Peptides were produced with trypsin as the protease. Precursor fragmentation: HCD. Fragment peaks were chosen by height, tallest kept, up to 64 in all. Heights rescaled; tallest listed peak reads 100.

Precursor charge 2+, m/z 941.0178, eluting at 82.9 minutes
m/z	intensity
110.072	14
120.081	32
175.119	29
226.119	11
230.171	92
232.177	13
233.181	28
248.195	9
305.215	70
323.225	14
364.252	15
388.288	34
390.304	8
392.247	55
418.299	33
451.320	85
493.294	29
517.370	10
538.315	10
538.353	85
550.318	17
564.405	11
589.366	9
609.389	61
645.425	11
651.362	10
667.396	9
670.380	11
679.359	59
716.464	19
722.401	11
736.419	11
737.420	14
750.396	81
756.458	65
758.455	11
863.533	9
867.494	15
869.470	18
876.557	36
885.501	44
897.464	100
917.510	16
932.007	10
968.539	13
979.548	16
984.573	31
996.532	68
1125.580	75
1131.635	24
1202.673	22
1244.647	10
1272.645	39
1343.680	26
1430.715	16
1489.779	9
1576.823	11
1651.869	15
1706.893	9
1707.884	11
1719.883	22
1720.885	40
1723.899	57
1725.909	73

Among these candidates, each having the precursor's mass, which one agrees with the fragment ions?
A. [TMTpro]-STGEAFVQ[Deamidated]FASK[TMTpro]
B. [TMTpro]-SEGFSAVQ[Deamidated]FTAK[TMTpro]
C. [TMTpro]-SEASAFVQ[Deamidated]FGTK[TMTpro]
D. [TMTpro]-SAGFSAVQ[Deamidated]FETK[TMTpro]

A, [TMTpro]-STGEAFVQ[Deamidated]FASK[TMTpro]. How many b and y ions does each candidate match? 20 for A, 4 for B, 16 for C and 4 for D.

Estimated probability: 0.99
Peak identities: y1+ = 451.320, y2+ = 538.353, y3+ = 609.389, y4+ = 756.458, y5+ = 885.501, y6+ = 984.573, y7+ = 1131.635, y8+ = 1202.673, y11+ = 1489.779, b1+ = 392.247, b2+ = 493.294, b3+ = 550.318, b4+ = 679.359, b5+ = 750.396, b6+ = 897.464, b7+ = 996.532, b8+ = 1125.580, b9+ = 1272.645, b10+ = 1343.680, b11+ = 1430.715, y5-H2O+ = 867.494, a1+ = 364.252, a4+ = 651.362, a5+ = 722.401, a6+ = 869.470, a7+ = 968.539, a9+ = 1244.647, precursor-H2O++ = 932.007, immonium F = 120.081, intact tag = 305.215